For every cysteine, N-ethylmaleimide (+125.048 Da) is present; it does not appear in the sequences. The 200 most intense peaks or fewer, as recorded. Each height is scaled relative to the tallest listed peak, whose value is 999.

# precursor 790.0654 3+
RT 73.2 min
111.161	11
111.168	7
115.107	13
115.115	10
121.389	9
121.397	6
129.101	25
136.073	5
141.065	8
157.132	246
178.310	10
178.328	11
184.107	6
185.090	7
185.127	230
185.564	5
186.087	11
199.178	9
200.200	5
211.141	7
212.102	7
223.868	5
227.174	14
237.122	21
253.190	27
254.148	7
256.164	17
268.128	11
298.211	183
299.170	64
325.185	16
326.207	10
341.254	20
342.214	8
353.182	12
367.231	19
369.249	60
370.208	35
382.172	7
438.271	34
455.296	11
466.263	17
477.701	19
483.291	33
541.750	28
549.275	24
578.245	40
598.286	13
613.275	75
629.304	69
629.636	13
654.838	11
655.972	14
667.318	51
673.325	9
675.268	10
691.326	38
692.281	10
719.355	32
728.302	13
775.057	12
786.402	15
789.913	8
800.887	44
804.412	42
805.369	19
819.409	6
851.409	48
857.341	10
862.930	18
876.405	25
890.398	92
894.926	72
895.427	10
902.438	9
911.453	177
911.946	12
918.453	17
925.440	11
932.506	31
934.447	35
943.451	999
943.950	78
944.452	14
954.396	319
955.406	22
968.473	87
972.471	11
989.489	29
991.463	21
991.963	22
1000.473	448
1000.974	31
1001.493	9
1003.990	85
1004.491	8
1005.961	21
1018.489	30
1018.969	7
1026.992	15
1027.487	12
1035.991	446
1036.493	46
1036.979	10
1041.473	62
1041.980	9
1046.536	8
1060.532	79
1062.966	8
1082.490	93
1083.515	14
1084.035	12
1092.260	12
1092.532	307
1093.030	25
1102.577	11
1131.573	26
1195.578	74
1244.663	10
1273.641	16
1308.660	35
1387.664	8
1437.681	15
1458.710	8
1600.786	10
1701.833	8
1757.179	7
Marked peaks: y5 (613.275), y6 (728.302), y7 (857.341), y8 (954.396), y8++ (477.701), y9 (1082.490), y9++ (541.750), y10 (1195.578), y10++ (598.286), y11 (1308.660), y11++ (654.838), y12++ (719.355), y13++ (800.887), y14++ (851.409), y15++ (894.926), y16++ (943.451), y17++ (1000.473), y18++ (1035.991), y19++ (1092.532), b2 (185.127), b3 (298.211), b4 (369.249), b5 (483.291), b10 (1060.532), y5-CH4SO (549.275), y8-CH4SO (890.398), y9-CH4SO (1018.489), y10-CH4SO (1131.573), y11-CH4SO (1244.663), y14-CH4SO++ (819.409), y15-CH4SO++ (862.930), y16-CH4SO++ (911.453), y16-H2O++ (934.447), y17-CH4SO++ (968.473), y17-H2O++ (991.463), y18-CH4SO++ (1003.990), y18-H2O++ (1026.992), b5-NH3 (466.263), a2 (157.132), a4 (341.254), a5 (455.296), internal NP-CO (184.107), internal PS (185.090), internal AN (186.087), internal IL-CO (199.178), internal NP (212.102), internal IL (227.174), internal LAN (299.170), internal PSTYE (578.245), internal PSTYEI (691.326), immonium Y (136.073), y15++ isotope (895.427), y16++ isotope (943.950), y16++ 2nd isotope (944.452), y8 isotope (955.406), y17-H2O++ isotope (991.963), y17++ isotope (1000.974), y18-CH4SO++ isotope (1004.491), y18-H2O++ isotope (1027.487), y18++ isotope (1036.493), y19++ isotope (1093.030)
Candidate sequences:
1. AILANPSTYEILKPEDFGM[Oxidation]SR (0.99)
Formula: C105H166N26O34S
Explained intensity: 83%
Bond coverage: 15 of 20

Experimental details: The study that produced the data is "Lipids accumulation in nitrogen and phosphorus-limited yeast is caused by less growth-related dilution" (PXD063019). Species listed for the study: Yarrowia lipolytica and Rhodotorula toruloides. The enzyme used for digestion was trypsin. Fragmentation mode: HCD.